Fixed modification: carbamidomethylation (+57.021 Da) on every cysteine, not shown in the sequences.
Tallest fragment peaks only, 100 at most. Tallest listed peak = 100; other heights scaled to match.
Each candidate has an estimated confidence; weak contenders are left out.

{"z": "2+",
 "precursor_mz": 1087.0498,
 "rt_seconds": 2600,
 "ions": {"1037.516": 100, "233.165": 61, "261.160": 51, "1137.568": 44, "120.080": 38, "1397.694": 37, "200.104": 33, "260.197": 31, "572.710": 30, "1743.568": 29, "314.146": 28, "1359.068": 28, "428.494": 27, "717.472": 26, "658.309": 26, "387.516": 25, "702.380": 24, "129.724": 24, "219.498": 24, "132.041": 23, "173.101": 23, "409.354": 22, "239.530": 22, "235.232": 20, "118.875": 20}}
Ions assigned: Imm-F (120.080), int AQ (200.104), a2 (233.165), y2 (260.197), b2 (261.160), int AQN (314.146), b6-NH3 (658.309), b9 (1037.516), y13 (1397.694)
Possible peptides:
1) FIAQNTTFNVGDNGTAVYLK	60%
Neutral mass: 2172.085 Da

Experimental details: Digested with trypsin. Which instrument and fragmentation? Q Exactive HF and HCD.